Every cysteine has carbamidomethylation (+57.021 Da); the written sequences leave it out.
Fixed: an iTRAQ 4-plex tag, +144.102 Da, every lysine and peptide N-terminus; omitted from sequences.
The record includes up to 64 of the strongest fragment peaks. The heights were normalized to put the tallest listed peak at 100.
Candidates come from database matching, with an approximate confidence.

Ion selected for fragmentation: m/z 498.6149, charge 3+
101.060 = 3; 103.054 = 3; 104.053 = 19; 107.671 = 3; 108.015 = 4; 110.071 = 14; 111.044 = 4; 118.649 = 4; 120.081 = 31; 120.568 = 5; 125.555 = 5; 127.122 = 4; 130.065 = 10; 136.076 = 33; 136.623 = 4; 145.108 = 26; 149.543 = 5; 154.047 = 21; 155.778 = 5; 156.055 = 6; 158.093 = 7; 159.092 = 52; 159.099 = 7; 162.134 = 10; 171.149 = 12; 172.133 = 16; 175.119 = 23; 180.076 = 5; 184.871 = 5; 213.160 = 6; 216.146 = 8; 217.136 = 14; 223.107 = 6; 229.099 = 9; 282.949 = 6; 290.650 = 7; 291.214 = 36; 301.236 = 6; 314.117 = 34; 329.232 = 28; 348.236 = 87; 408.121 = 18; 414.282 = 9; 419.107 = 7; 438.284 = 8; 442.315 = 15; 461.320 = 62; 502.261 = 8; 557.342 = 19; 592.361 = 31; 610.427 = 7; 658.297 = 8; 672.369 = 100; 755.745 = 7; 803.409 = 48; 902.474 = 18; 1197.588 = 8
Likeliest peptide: AILDDMVMLGK
Estimated confidence: 99%
PTMs: only the fixed ones | Molecular formula: C60[13C]6H116N14[15N]2O18S2 | Protein: Long-chain-fatty-acid--CoA ligase 6 (Acsl6, Q91WC3) | Residues: 633-643
Peak labels:
m/z 291.214: y1
m/z 348.236: y2
m/z 461.320: y3
m/z 592.361: y4
m/z 216.146: b1
m/z 329.232: b2
m/z 442.315: b3
m/z 557.342: b4
m/z 672.369: b5
m/z 803.409: b6
m/z 902.474: b7
m/z 301.236: a2
m/z 104.053: M immonium
m/z 145.108: intact tag

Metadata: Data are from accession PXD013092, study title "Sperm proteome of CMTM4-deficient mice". In terms of species, the sample is from Mus musculus. Recorded for this sample: material: sperm; itraq mix: Cmtm4 knockout and wild type. Digested with trypsin. For these measurements the instrument was Q Exactive.